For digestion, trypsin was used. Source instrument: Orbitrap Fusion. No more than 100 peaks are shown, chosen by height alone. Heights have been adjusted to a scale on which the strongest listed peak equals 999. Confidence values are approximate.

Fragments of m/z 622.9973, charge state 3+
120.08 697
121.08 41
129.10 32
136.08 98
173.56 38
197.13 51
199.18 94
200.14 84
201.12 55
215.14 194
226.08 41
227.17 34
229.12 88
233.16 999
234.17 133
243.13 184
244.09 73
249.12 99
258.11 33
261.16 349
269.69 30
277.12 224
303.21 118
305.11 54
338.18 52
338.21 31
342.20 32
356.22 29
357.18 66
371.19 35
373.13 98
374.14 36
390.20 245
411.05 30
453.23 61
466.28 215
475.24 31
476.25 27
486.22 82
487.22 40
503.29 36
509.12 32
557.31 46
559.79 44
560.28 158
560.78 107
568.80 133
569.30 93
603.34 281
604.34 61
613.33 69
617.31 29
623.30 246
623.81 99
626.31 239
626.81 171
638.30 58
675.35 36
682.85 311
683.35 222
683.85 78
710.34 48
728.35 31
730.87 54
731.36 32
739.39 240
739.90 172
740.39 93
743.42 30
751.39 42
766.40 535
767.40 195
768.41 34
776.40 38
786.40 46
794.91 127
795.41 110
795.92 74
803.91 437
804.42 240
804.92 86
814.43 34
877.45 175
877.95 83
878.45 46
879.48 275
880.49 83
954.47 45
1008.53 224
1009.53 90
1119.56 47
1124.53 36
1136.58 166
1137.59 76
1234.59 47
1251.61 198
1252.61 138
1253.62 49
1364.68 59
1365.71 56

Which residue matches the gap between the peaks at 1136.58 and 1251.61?
The residue mass of aspartate (D) is 115.03, which matches the gap of 115.03.

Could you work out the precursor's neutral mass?
The value is 1865.970 Da, the product of (m/z − 1.00728) and 3.

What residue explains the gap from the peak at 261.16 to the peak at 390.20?
Gap of 129.04 observed, consistent with residue mass 129.04 for glutamate (E).

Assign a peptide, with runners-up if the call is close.
LFELLDQEIYHYRK [secure]

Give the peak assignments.
imm. F at 120.08, imm. F isotope at 121.08, y1-H2O+ at 129.10, imm. Y at 136.08, int. LL-CO at 199.18, int. LD-CO at 201.12, int. EL-CO at 215.14, int. LL at 227.17, int. LD at 229.12, a2+ at 233.16, a2+ isotope at 234.17, int. EL at 243.13, int. DQ at 244.09, int. FE-CO at 249.12, int. QE at 258.11, b2+ at 261.16, int. FE at 277.12, y2+ at 303.21, int. ELL-H2O at 338.21, int. LLD at 342.20, int. ELL at 356.22, int. LDQ at 357.18, int. QEI at 371.19, int. DQE at 373.13, int. DQE isotope at 374.14, b3+ at 390.20, y3+ at 466.28, int. LDQE at 486.22, int. LDQE isotope at 487.22, y8-H2O++ at 559.79, y8-NH3++ at 560.28, y8-NH3++ isotope at 560.78, y8++ at 568.80, y8++ isotope at 569.30, y4+ at 603.34, y4+ isotope at 604.34, y9-H2O++ at 617.31, y9++ at 626.31, y9++ isotope at 626.81, y10++ at 682.85, y10++ isotope at 683.35, y10++ 2nd isotope at 683.85, y11++ at 739.39, y11++ isotope at 739.90, y11++ 2nd isotope at 740.39, y5+ at 766.40, y5+ isotope at 767.40, y5+ 2nd isotope at 768.41, y12-H2O++ at 794.91, y12-H2O++ isotope at 795.41, y12-H2O++ 2nd isotope at 795.92, y12++ at 803.91, y12++ isotope at 804.42, y12++ 2nd isotope at 804.92, y13++ at 877.45, y13++ isotope at 877.95, y13++ 2nd isotope at 878.45, y6+ at 879.48, y6+ isotope at 880.49, y7+ at 1008.53, y7+ isotope at 1009.53, y8-NH3+ at 1119.56, y8+ at 1136.58, y8+ isotope at 1137.59, y9-NH3+ at 1234.59, y9+ at 1251.61, y9+ isotope at 1252.61, y9+ 2nd isotope at 1253.62

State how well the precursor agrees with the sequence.
Theoretical m/z 622.9965; mass error +1.3 ppm.

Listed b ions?
b2 and b3.

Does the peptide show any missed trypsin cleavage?
1 missed, following R13.